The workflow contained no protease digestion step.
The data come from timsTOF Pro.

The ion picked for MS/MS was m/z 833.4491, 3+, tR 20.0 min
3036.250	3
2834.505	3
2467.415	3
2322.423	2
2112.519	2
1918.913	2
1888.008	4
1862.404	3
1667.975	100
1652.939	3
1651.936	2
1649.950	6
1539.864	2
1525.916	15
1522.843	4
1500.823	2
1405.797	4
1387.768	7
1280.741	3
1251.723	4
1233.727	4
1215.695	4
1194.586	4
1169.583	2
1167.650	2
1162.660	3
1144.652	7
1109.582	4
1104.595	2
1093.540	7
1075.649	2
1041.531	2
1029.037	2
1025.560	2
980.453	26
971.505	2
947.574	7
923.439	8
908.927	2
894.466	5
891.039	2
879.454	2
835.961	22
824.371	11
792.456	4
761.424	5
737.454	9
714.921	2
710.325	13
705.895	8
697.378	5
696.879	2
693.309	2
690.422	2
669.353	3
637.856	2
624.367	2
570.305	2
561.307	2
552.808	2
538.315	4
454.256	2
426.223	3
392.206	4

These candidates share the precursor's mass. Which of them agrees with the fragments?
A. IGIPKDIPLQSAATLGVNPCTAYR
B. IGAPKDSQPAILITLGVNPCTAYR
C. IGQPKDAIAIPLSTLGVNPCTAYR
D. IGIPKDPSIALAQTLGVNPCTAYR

A

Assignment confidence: very high, 99%
Labelled peaks:
m/z 624.367: b6
m/z 693.309: y6-NH3
m/z 710.325: y6
m/z 737.454: b7
m/z 824.371: y7
m/z 923.439: y8
m/z 947.574: b9
m/z 980.453: y9
m/z 1075.649: b10
m/z 1093.540: y10
m/z 1144.652: b11-H2O
m/z 1162.660: b11
m/z 1194.586: y11
m/z 1215.695: b12-H2O
m/z 1233.727: b12
m/z 1387.768: b14-H2O
m/z 1405.797: b14